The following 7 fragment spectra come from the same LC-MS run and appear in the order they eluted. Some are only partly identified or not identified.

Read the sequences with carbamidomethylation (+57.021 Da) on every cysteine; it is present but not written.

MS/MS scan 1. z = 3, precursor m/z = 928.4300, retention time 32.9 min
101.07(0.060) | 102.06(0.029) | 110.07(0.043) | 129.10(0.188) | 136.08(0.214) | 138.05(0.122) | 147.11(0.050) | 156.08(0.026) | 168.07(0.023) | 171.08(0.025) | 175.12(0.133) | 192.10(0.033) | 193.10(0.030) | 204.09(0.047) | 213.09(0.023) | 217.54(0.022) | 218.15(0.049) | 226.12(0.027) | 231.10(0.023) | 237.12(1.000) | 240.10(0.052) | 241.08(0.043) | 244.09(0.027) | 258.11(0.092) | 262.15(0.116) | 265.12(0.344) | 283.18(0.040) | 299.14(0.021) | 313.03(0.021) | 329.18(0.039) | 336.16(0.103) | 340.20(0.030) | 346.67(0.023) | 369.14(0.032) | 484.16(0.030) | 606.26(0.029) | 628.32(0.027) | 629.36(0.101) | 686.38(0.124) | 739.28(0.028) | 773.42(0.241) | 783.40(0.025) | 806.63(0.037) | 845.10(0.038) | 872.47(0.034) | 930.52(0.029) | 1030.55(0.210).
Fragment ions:
  147.11 y1
  218.15 y2
  629.36 y6
  686.38 y7
  773.42 y8
  872.47 y9
  1030.55 y11
  265.12 b2
  336.16 b3
  129.10 y1-H2O
  329.18 y3-H2O
  237.12 a2
  213.09 internal TE-H2O
  231.10 internal TE
  240.10 internal EQ-H2O
  244.09 internal QD
  258.11 internal EQ
  283.18 internal PGK
  299.14 internal SGPG
  340.20 internal GPGK
  101.07 imm Q
  102.06 imm E
  136.08 imm Y
Possible identities:
* TYASTEQEQDAEENGVTGVSGPGKEAK isolated at M+1 (prob. 90%)
Residues the ladder does not order: T1-Y2, S4-V16, T17-G18, P22-E25

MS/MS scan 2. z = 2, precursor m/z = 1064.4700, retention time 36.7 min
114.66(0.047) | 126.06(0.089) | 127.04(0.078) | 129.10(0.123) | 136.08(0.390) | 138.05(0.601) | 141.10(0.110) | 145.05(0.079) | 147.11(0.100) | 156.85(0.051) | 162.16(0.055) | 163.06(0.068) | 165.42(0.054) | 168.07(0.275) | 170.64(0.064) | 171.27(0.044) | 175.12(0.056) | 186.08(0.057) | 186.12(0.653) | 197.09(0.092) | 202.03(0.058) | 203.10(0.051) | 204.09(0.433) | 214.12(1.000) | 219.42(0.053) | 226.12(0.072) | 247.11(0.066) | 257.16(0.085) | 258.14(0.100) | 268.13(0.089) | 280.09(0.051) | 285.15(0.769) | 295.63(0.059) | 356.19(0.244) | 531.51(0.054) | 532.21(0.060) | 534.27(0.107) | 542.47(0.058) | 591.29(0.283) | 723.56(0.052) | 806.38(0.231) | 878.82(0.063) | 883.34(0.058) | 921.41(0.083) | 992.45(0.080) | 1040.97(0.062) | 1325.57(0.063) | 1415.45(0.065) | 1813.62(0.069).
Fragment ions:
  147.11 y1
  534.27 y4
  591.29 y5
  806.38 y7
  921.41 y8
  992.45 y9
  214.12 b2
  285.15 b3
  356.19 b4
  129.10 y1-H2O
  258.14 y2-NH3
  197.09 b2-NH3
  268.13 b3-NH3
  186.12 a2
  257.16 a3
  136.08 imm Y
Possible identities:
* NVAAYTEQEEADSQGCVQK isolated at M+1 (prob. 90%)
Residues the ladder does not order: N1-V2, Y5-E10, S13-Q14, C16-Q18

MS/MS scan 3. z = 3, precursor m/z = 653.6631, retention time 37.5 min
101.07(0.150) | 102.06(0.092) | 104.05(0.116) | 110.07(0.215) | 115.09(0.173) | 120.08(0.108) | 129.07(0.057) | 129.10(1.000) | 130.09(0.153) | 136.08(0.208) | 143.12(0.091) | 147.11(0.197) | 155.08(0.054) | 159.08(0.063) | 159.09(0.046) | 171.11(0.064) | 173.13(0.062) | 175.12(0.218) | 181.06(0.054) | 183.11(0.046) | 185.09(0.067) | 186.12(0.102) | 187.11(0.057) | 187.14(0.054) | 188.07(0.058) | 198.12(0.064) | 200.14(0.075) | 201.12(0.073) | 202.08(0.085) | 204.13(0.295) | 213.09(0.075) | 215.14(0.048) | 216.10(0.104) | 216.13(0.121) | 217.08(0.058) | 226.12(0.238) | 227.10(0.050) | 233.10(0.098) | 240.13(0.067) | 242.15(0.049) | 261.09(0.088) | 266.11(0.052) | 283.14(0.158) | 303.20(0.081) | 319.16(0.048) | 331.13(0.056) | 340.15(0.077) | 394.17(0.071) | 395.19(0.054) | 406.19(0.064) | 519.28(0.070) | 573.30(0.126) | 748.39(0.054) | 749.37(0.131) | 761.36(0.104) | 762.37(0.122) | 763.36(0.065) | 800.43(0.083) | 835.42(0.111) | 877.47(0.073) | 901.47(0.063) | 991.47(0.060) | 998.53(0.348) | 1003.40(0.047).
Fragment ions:
  147.11 y1
  204.13 y2
  319.16 y3
  406.19 y4
  519.28 y5
  749.37 y7
  877.47 y8
  129.10 y1-H2O
  130.09 y1-NH3
  186.12 y2-H2O
  187.11 y2-NH3
  266.11 b3-H2O
  394.17 b4-H2O
  102.06 a1
  159.08 a2
  101.07 imm Q
Possible identities:
* EGPQVSENLQKTELSDGK (prob. 90%)
Residues the ladder does not order: E1-Q10, T12-E13

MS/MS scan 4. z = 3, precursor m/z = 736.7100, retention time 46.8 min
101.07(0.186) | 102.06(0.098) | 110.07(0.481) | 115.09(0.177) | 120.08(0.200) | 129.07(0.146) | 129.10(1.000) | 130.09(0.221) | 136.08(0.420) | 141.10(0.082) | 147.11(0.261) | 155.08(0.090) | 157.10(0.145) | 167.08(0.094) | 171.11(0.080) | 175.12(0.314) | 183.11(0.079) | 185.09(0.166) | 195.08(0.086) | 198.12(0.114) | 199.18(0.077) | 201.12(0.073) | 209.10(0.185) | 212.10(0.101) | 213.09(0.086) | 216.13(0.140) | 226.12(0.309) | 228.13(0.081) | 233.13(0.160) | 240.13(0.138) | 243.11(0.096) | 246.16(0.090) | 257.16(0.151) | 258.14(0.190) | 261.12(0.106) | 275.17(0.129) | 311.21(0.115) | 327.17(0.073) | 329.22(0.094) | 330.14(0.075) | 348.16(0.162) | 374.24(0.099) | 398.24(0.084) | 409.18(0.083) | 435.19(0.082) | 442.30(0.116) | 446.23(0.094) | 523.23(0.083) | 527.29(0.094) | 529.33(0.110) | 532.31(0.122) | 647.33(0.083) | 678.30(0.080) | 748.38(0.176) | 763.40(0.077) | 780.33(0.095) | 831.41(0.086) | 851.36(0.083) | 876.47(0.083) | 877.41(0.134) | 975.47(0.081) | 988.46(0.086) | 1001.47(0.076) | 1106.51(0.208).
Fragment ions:
  147.11 y1
  275.17 y2
  374.24 y3
  532.31 y5
  647.33 y6
  748.38 y7
  877.41 y8
  216.13 b2
  329.22 b3
  442.30 b4
  529.33 b5
  876.47 b8
  129.10 y1-H2O
  130.09 y1-NH3
  257.16 y2-H2O
  258.14 y2-NH3
  988.46 y9-NH3
  198.12 b2-H2O
  311.21 b3-H2O
  327.17 internal PQT
  330.14 internal SPY-H2O
  348.16 internal SPY
  435.19 internal SPYS
  101.07 imm Q
  102.06 imm E
  136.08 imm Y
Possible identities:
* SKLLSPYSPQTQETDSAVQK isolated at M+1 (prob. 85%)
* something else (prob. 15%)
Residues the ladder does not order: S1-K2, P6-S8, P9-Q12, S16-A17

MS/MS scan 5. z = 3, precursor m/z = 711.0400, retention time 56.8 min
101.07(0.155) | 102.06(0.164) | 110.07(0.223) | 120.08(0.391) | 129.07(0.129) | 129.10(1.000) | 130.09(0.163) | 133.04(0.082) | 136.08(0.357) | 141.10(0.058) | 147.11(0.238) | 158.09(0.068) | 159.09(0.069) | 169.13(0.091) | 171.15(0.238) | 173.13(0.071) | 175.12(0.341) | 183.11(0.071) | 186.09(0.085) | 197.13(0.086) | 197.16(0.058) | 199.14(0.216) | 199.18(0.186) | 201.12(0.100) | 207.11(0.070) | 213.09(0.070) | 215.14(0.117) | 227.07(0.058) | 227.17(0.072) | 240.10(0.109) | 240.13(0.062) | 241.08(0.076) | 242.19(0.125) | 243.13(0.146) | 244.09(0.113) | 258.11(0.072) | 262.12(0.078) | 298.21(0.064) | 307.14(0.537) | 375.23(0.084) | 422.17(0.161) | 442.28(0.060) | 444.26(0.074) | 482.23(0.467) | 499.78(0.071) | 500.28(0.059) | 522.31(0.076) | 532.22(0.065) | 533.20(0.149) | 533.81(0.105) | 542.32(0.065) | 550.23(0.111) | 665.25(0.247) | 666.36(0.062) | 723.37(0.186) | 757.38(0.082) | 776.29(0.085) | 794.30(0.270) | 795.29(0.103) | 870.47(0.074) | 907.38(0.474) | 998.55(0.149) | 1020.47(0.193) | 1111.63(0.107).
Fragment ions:
  147.11 y1
  307.14 y2
  422.17 y3
  550.23 y4
  665.25 y5
  794.30 y6
  907.38 y7
  1020.47 y8
  242.19 b2
  998.55 b8
  499.78 b8++
  1111.63 b9
  129.10 y1-H2O
  130.09 y1-NH3
  532.22 y4-H2O
  533.20 y4-NH3
  776.29 y6-H2O
  101.07 imm Q
  102.06 imm E
  133.04 imm C(cam)
Possible identities:
* LKKLEEEQIILEDQN(+0.98)CK (prob. 99%)
Residues the ladder does not order: L1-K2, K3-Q8

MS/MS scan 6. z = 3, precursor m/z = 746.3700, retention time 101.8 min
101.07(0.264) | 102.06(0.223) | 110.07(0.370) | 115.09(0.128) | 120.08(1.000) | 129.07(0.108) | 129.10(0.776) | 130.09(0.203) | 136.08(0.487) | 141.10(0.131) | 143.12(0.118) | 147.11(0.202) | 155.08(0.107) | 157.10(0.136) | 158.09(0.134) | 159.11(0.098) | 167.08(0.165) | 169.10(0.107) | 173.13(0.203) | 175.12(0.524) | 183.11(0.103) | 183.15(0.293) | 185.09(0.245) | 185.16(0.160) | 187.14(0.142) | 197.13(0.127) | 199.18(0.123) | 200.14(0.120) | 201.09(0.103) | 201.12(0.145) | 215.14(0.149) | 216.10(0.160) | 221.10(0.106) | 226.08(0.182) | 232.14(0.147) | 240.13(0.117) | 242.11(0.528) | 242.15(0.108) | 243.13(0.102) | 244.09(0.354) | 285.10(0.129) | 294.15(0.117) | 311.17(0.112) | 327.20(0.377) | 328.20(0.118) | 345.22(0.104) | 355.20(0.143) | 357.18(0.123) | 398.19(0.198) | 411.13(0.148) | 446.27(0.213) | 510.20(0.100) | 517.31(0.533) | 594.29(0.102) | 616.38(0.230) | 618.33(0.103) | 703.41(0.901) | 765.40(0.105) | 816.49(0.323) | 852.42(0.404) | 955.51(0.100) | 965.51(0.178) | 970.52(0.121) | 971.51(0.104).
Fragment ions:
  175.12 y1
  232.14 y2
  345.22 y3
  446.27 y4
  517.31 y5
  616.38 y6
  703.41 y7
  816.49 y8
  242.11 b3
  355.20 b4
  158.09 y1-NH3
  328.20 y3-NH3
  327.20 a4
Possible identities:
* SGPLPSSSGSSSSSSQ(+0.98)LSVATLGR (prob. 60%)
* SGPLPSSSGSSSSSSQLSVATLGR isolated at M+1 (prob. 30%)
A deamidated peptide is hard to tell from a heavier isotope of the unmodified one.

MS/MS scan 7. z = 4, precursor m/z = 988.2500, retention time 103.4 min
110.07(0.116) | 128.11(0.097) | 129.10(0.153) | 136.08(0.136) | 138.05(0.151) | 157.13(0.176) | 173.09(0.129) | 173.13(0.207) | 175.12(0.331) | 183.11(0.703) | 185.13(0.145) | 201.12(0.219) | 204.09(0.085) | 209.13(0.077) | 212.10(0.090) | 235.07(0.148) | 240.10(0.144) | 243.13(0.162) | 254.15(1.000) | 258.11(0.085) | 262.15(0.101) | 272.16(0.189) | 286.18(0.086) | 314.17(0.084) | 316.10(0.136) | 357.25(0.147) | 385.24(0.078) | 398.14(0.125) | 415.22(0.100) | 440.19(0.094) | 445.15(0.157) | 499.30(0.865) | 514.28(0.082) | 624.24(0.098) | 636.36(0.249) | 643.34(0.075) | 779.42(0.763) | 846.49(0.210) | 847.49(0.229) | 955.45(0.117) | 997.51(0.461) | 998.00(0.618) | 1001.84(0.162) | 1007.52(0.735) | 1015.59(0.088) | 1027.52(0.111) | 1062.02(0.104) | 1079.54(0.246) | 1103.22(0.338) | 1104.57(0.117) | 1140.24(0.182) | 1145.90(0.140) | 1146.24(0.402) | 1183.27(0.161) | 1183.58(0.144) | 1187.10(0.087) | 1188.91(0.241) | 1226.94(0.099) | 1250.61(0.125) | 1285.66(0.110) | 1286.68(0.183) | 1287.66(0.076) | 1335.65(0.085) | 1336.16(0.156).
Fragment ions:
  175.12 y1
  1015.59 y11
  779.42 y16++
  997.51 y20++
  1062.02 y21++
  1187.10 y23++
  1335.65 y26++
  1007.52 y29+++
  1079.54 y31+++
  1103.22 y32+++
  1145.90 y33+++
  1188.91 y34+++
  201.12 b2
  272.16 b3
  385.24 b4
  514.28 b5
  499.30 y11-H2O++
  183.11 b2-H2O
  254.15 b3-H2O
  173.13 a2
  357.25 a4
  157.13 internal AL-CO
  173.09 internal TA
  185.13 internal AL
  240.10 internal EQ-H2O
  243.13 internal LE
  258.11 internal EQ
  286.18 internal TAL
  314.17 internal ALE
  415.22 internal TALE
  110.07 imm H
  998.00 y20++ iso1
  1146.24 y33+++ iso1
  1336.16 y26++ iso1
Possible identities:
* VTALEQASEPPRPAEHLEPSHDAGREEAATTALAGLAR isolated at M+1 (prob. 85%)
* something else (prob. 15%)
Residues the ladder does not order: V1-T2, S8-E9, P10-R12, P13-E15, H16-L17, P19-D22, A23-E27, A28-A37

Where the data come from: Sample: Homo sapiens. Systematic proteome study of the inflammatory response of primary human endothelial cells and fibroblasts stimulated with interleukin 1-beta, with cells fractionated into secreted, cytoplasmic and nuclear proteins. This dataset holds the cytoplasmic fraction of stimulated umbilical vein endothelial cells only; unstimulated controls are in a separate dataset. Sample conditions: strain: HUVEC (primary human umbilical vein endothelial cells); material: endothelial cells; treatment: interleukin 1-beta; extract: cytoplasmic fraction; method: Q Exactive, data-dependent acquisition, label-free. The protease used was trypsin. Fragmented by HCD.